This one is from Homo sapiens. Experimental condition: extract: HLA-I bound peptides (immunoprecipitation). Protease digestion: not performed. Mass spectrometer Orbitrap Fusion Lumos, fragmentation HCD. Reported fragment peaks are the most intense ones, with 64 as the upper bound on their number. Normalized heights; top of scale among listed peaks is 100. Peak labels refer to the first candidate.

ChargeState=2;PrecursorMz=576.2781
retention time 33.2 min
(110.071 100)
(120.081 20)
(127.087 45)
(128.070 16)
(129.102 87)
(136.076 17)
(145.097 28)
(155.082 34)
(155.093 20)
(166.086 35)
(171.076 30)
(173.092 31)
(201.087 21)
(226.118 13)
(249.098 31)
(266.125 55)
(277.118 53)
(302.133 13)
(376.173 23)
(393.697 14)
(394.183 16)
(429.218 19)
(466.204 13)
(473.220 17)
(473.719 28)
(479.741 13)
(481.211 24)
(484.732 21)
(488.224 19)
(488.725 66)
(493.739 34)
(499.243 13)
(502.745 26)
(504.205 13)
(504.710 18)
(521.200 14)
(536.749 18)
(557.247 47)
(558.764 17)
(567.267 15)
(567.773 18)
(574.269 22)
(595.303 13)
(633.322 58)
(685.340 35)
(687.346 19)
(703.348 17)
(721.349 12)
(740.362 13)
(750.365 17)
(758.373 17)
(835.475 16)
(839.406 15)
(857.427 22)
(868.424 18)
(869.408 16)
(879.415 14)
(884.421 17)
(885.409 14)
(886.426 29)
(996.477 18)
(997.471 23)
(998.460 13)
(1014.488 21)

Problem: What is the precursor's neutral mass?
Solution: 1150.542 Da, the result of (m/z minus 1.00728) times 2.

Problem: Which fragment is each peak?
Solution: 166.086 y1 +F | 595.303 y5 | 758.373 y6 +Y | 886.426 y7 +Q | 1014.488 y8 +Q | 266.125 b2 +HQ | 394.183 b3 +Q | 557.247 b4 +Y | 685.340 b5 +K | 393.697 b6++ +T | 857.427 b7 +A | 429.218 b7++ | 493.739 b8++ +E | 277.118 y2-H2O | 740.362 y6-H2O | 868.424 y7-H2O | 869.408 y7-NH3 | 996.477 y8-H2O | 997.471 y8-NH3 | 249.098 b2-NH3 | 376.173 b3-H2O | 839.406 b7-H2O | 484.732 b8-H2O++ | 567.267 prec-H2O++ | 145.097 internal TA-CO | 155.082 internal TA-H2O | 173.092 internal TA | 201.087 internal AE | 302.133 internal TAE | 110.071 imm(H) | 120.081 imm(F) | 136.076 imm(Y) | 567.773 prec-H2O++ isotope

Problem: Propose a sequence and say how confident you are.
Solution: HQQYKTAEF, near certain

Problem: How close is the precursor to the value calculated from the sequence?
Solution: We calculate m/z 576.2776, so the error is +0.8 ppm.

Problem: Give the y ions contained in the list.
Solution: y1, y5, y6, y7 and y8.

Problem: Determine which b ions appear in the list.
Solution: b2, b3, b4, b5, b6, b7 and b8.

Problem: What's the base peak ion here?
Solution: Ion imm(H) is the peak at m/z 110.071: the immonium ion of histidine.